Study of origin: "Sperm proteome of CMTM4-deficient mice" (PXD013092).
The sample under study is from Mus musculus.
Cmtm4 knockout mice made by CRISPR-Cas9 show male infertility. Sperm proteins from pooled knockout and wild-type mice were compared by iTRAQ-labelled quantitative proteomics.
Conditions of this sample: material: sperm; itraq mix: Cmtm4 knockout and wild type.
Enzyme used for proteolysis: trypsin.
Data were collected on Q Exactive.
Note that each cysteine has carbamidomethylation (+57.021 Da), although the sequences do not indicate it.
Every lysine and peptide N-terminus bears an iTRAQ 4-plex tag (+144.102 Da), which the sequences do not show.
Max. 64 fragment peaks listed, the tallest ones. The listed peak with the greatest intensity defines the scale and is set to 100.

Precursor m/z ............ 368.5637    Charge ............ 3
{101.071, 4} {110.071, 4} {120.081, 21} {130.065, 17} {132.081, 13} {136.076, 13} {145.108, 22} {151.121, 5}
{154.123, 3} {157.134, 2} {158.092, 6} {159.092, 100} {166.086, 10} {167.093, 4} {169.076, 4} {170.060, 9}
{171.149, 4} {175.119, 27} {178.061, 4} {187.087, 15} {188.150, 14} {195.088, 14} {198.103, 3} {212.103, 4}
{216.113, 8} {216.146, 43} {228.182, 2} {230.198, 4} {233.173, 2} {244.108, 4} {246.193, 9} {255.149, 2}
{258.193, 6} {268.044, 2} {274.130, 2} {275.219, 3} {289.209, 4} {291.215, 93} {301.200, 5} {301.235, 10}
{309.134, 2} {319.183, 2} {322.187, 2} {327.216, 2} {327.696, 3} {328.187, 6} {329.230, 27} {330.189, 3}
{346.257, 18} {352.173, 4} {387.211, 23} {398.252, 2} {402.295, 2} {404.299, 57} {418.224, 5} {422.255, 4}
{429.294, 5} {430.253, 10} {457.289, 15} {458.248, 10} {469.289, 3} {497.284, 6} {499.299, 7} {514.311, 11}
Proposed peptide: AIQGWLK (almost certain, 98%)
Modified residues: only the fixed ones
Molecular formula: C47[13C]6H86N12[15N]2O11
Precursor error: -4.5 ppm
Protein: Triokinase/FMN cyclase (Tkfc, Q8VC30)
Protein positions: 414-420
Organism: Mus musculus
Order taken from the database: none
Ion assignments: 159.092 (immonium W), 291.215 (y_1), 404.299 (y_2), 216.146 (b_1), 329.230 (b_2), 145.108 (cleaved tag), 457.289 (b_3), 188.150 (a_1), 514.311 (b_4), 301.235 (a_2), 216.113 (int GW-CO), 497.284 (b_4-NH3), 429.294 (a_3), 101.071 (immonium Q), 244.108 (int GW)